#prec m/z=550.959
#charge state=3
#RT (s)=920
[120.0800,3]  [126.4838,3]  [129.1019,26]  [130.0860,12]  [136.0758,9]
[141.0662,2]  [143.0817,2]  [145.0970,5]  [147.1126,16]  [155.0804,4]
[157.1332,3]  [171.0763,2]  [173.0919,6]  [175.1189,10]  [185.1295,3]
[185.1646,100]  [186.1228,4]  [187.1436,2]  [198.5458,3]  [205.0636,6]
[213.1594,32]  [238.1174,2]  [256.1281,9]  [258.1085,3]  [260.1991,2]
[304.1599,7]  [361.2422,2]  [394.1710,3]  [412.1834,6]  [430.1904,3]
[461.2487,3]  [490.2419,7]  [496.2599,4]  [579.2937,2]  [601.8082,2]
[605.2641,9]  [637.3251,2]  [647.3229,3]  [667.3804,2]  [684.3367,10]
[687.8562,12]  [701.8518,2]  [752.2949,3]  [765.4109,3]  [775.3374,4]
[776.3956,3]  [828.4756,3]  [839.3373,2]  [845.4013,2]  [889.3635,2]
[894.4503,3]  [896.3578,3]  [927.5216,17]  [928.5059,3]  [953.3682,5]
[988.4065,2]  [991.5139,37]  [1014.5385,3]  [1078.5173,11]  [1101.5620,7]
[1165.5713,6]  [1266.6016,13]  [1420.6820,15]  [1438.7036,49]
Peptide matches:
  VIATTSSPEKM[Oxidation]ETLK - 0.99
Modifications: oxidation on M11
Calculated mass: 1649.8546 Da
Explained intensity: 66%
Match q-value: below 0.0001
Taxon: Sordaria macrospora
Precursor neutral mass: 1649.855 Da
Stretches of unproven order: M11-E12
What each peak is: a2 = 185.1646, y13 = 1438.7036, y8 = 991.5139, b2 = 213.1594, y1-H2O = 129.1019, y1 = 147.1126, y13-H2O = 1420.6820, y11 = 1266.6016, y1-NH3 = 130.0860, y12^2 = 684.3367, y10 = 1165.5713, AT internal = 173.0919, AT-CO internal = 145.0970, AT-H2O internal = 155.0804, y8^2 = 496.2599, IA-CO internal = 157.1332, y14^2 = 776.3956, y6 = 765.4109, IA internal = 185.1295, b10 = 1014.5385, y7 = 894.4503, y3 = 361.2422, y5 = 637.3251, y2 = 260.1991

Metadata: The specimen is from Sordaria macrospora. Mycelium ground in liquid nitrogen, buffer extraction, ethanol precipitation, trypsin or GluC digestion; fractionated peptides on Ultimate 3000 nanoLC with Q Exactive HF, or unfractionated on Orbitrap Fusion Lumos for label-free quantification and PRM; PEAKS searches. Digest: trypsin.